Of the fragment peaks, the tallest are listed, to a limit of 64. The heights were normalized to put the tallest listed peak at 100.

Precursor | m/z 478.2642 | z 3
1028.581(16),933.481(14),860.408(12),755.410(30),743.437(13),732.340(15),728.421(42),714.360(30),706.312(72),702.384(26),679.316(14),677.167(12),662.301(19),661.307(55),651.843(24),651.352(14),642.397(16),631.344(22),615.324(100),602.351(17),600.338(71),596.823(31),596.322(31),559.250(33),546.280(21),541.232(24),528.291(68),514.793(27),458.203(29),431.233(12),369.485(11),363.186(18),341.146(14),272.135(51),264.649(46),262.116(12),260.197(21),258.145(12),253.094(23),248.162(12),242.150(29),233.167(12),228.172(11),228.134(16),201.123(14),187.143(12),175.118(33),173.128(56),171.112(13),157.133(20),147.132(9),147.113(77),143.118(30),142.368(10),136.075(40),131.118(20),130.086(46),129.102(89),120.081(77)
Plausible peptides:
#1 IQYGGSVKPENIK - confident
Mods: none | Theoretical neutral mass: 1431.7722 Da | Precursor error: -1.0 ppm | Matched intensity: 33% | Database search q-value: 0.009 | Order not shown by the fragments: I1-Q2, G4-V7, P9-N11
Explained peaks:
y1-H2O+ 129.102
y1+ 147.113
y5+ 600.338
y1-NH3+ 130.086
y6+ 728.421
imm. Y 136.075
y11++ M+1 596.823
y11++ 596.322
b2+ 242.150
y10++ 514.793
y12-NH3++ 651.843
y2+ 260.197
y10+ 1028.581
internal PEN 341.146
y12-H2O++ 651.352

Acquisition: The proteins were cleaved with trypsin. The instrument was Q Exactive HF, and the fragmentation method was HCD.